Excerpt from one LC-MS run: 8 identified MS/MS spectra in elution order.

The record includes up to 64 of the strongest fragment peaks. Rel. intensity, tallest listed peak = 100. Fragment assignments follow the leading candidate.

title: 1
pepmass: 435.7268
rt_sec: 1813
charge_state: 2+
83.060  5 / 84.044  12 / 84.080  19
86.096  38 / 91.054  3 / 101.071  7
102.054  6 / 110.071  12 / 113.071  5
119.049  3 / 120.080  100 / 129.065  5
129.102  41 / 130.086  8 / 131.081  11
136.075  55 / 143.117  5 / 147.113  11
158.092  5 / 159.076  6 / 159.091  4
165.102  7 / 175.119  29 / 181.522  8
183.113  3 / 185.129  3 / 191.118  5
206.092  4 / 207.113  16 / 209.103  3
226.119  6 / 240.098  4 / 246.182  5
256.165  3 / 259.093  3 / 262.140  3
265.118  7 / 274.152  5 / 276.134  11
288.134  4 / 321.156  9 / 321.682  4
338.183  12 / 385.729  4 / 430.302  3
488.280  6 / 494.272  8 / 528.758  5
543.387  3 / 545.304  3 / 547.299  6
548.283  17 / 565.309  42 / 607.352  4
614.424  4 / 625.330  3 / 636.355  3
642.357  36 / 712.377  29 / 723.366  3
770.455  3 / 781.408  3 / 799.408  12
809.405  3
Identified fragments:
  175.119 y1 +R
  338.183 y2 +Y
  565.309 y4 +QV
  712.377 y5 +F
  799.408 y6 +S
  159.076 b2 +AS
  158.092 y1-NH3
  321.156 y2-NH3
  547.299 y4-H2O
  548.283 y4-NH3
  288.134 b3-H2O
  131.081 a2
  276.134 internal FQ
  84.044 imm Q-NH3
  101.071 imm Q
  120.080 imm F
  136.075 imm Y
Interpretation: ASFQVYR - firm
Calculated mass: 869.4396 Da
Bond coverage: 5 of 6
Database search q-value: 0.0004
Protein: Dolichyl-diphosphooligosaccharide--protein glycosyltransferase subunit 1 (TGME49_202572, S8GNS1)
Location: 886-892
Precursor neutral mass: 869.439 Da

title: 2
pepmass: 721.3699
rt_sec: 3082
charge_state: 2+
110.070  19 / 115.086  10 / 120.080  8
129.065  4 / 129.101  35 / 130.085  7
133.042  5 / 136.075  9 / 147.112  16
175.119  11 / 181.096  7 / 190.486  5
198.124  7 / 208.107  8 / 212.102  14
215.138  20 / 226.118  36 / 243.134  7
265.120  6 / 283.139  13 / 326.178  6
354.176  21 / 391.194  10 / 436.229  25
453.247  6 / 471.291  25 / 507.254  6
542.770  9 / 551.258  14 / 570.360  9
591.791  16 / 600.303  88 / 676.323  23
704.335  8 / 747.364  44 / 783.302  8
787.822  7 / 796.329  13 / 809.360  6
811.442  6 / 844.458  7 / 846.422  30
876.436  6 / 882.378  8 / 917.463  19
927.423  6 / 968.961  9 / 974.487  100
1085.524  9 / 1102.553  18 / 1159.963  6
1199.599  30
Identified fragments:
  175.119 y1 +R
  391.194 y3 +SE
  676.323 y6 +GLD
  747.364 y7 +A
  846.422 y8 +V
  917.463 y9 +A
  974.487 y10 +G
  1102.553 y11 +Q
  1199.599 y12 +P
  600.303 y12^2+
  243.134 b2 +EI
  1085.524 y11-NH3
  542.770 y11-H2O^2+
  591.791 y12-NH3^2+
  507.254 b5-H2O
  215.138 a2
  129.065 internal GA
  198.124 internal PQ-CO
  226.118 internal PQ
  283.139 internal PQG
  354.176 internal PQGA
  453.247 internal PQGAV
Interpretation: EIPQGAVAGLDSER - firm
Calculated mass: 1440.7209 Da
Bond coverage: 9 of 13
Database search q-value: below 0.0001
Protein: AT hook motif-containing protein (TGME49_309250, S8ESA1)
Location: 766-779
Precursor neutral mass: 1440.725 Da

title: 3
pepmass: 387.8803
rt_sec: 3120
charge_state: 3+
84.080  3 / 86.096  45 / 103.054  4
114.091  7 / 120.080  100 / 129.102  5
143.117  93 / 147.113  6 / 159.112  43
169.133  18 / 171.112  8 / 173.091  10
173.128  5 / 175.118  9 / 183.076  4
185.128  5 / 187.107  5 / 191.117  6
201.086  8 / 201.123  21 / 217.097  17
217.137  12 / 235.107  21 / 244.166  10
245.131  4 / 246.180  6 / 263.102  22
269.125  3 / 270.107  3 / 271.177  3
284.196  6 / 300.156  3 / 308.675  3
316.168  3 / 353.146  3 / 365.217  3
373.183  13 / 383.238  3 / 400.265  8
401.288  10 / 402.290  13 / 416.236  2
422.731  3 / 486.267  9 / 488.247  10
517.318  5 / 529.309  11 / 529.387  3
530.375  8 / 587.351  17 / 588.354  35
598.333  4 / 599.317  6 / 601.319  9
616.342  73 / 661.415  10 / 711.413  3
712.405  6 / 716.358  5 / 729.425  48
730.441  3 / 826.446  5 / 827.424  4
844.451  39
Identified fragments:
  147.113 y1 +K
  244.166 y2 +P
  400.265 y3 +R
  529.309 y4 +E
  616.342 y5 +S
  308.675 y5^2+
  729.425 y6 +L
  365.217 y6^2+
  844.451 y7 +D
  422.731 y7^2+
  171.112 b2 +GI
  129.102 y1-H2O
  383.238 y3-NH3
  598.333 y5-H2O
  599.317 y5-NH3
  711.413 y6-H2O
  712.405 y6-NH3
  826.446 y7-H2O
  827.424 y7-NH3
  143.117 a2
  173.128 internal LS-CO
  201.123 internal LS
  235.107 internal FD-CO
  263.102 internal FD
  373.183 internal SER
  486.267 internal LSER
  84.080 imm K-NH3
  86.096 imm L/I
  120.080 imm F
Interpretation: GIFDLSERPK - firm
Calculated mass: 1160.6190 Da
Bond coverage: 8 of 9
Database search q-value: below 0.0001
Protein: Glucose-6-phosphate 1-dehydrogenase (TGME49_278830, A0A125YW58)
Location: 62-71
Precursor neutral mass: 1160.619 Da

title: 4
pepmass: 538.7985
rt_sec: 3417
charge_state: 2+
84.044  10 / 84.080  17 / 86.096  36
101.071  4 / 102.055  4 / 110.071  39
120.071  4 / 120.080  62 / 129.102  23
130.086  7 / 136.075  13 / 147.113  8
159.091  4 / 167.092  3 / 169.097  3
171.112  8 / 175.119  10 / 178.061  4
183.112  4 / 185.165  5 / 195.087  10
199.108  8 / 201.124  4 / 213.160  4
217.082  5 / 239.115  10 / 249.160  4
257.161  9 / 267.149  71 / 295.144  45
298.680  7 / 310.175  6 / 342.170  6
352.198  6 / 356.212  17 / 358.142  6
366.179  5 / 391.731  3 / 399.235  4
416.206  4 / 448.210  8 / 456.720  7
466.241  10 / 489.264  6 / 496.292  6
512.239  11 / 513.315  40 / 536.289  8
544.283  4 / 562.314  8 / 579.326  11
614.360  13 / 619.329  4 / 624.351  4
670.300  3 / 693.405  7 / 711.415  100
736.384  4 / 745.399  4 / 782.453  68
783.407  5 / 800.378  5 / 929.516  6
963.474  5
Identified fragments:
  175.119 y1 +R
  513.315 y4 +PIQ
  257.161 y4^2+
  614.360 y5 +T
  711.415 y6 +P
  356.212 y6^2+
  782.453 y7 +A
  391.731 y7^2+
  929.516 y8 +F
  295.144 b2 +FF
  366.179 b3 +A
  399.235 y3-NH3
  496.292 y4-NH3
  298.680 y5-H2O^2+
  693.405 y6-H2O
  267.149 a2
  169.097 internal AP
  171.112 internal PT-CO
  199.108 internal PT
  84.044 imm Q-NH3
  86.096 imm L/I
  101.071 imm Q
  120.080 imm F
Interpretation: FFAPTPIQR - firm
Calculated mass: 1075.5815 Da
Bond coverage: 6 of 8
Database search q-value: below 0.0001
Protein: ATP-dependent RNA helicase (TGME49_270620, S8EYD0)
Location: 253-261
Precursor neutral mass: 1075.582 Da

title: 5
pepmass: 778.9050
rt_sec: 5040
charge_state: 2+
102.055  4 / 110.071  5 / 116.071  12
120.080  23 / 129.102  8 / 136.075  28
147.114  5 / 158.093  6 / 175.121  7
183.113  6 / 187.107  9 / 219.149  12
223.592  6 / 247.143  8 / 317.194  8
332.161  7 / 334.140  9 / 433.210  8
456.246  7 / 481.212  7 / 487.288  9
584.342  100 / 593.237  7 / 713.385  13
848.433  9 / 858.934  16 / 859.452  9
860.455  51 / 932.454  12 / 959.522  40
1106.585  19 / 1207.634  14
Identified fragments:
  147.114 y1 +K
  487.288 y5
  584.342 y6 +P
  713.385 y7 +E
  860.455 y8 +F
  959.522 y9 +V
  1106.585 y10 +F
  1207.634 y11 +T
  187.107 b2 +VS
  129.102 y1-H2O
  332.161 b3-H2O
  433.210 b4-H2O
  219.149 internal FV-CO
  247.143 internal FV
  102.055 imm E
  120.080 imm F
  136.075 imm Y
Interpretation: VSYTFVFEPPSGVK - firm
Calculated mass: 1555.7922 Da
Bond coverage: 9 of 13
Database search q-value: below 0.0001
Protein: Dynein heavy chain, cytoplasmic (TGME49_294550, S8FCG7)
Location: 4370-4383
Precursor neutral mass: 1555.795 Da

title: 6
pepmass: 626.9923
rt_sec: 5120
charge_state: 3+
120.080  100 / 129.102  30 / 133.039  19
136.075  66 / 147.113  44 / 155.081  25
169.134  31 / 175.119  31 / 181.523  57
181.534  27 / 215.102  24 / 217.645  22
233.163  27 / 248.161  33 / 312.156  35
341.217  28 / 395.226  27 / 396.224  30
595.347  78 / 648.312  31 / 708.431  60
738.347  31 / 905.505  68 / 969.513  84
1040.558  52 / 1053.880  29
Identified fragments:
  147.113 y1 +K
  248.161 y2 +T
  395.226 y3 +F
  595.347 y5 +SI
  708.431 y6 +L
  969.513 y9 +GGM(ox)
  1040.558 y10 +A
  396.224 b5
  129.102 y1-H2O
  905.505 y9-CH4SO
  215.102 internal VD
  312.156 internal PVD
  120.080 imm F
Interpretation: AGAPVDGASLAGGM(ox)LSIFTK - good
Calculated mass: 1877.9557 Da
Bond coverage: 8 of 19
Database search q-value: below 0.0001
Protein: Anonymous antigen-1, putative (TGME49_312630, S8ERI9)
Location: 140-159
Precursor neutral mass: 1877.955 Da

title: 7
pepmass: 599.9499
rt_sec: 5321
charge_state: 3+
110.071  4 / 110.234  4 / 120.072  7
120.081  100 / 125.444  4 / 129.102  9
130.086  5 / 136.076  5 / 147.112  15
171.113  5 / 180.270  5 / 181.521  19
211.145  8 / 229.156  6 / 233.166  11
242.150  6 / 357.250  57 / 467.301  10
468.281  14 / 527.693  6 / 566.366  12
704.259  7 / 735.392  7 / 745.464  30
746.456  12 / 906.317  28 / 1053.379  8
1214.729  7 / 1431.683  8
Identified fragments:
  147.112 y1 +K
  357.250 y3 +PL
  745.464 y6 +FLQ
  171.113 b2 +IG
  704.259 b6
  906.317 b8 +SD
  1053.379 b9 +F
  129.102 y1-H2O
  130.086 y1-NH3
  467.301 y4-H2O
  468.281 y4-NH3
  211.145 internal PL
  242.150 internal LQ
  120.081 imm F
Interpretation: IGEEC(cam)DSDFFLQPLK - good
Calculated mass: 1796.8291 Da
Bond coverage: 6 of 14
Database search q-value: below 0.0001
Protein: Eukaryotic translation initiation factor 3 subunit E (TGME49_273520, A0A125YQR2)
Location: 409-423
Precursor neutral mass: 1796.828 Da

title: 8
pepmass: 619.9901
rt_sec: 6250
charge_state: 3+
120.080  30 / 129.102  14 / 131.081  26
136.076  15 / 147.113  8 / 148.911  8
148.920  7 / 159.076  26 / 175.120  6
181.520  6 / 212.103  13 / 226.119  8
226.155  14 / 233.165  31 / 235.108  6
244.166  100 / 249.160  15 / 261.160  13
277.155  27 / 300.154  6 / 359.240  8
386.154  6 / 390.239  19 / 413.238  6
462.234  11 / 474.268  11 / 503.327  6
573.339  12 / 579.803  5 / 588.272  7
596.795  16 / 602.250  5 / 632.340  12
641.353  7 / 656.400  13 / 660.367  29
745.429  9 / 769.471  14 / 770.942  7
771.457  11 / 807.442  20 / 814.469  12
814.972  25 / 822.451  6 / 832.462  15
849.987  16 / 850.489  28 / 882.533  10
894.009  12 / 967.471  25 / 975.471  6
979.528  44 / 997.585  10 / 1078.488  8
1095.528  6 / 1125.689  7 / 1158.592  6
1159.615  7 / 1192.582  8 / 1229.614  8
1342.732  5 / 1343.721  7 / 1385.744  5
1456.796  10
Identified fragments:
  175.120 y1 +R
  359.240 y3 +LA
  474.268 y4 +D
  573.339 y5 +V
  660.367 y6 +S
  807.442 y7 +F
  967.471 y8 +C(cam)
  1095.528 y9 +Q
  1192.582 y10 +P
  596.795 y10^2+
  277.155 b2 +LY
  390.239 b3 +L
  503.327 b4 +L
  745.429 b6-H2O
  249.160 a2
  300.154 internal DLA
  386.154 internal PQC(cam)
  120.080 imm F
  136.076 imm Y
Interpretation: LYLLYPQC(cam)FSVDLAR - firm
Calculated mass: 1856.9495 Da
Bond coverage: 12 of 14
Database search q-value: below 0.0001
Protein: Eukaryotic translation initiation factor 3 subunit K (TGME49_262040, A0A125YTI0)
Location: 59-73
Precursor neutral mass: 1856.948 Da
Probably mixed in: FIFSLGIWEK [z=2] - y1 147.113, b2 261.160, y3 462.234, y5 632.340, y7 832.462, y8 979.528

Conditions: The biological material was derived from Toxoplasma gondii ME49. The proteins were cleaved with trypsin. The mass spectrometer used for acquisition was Orbitrap Eclipse.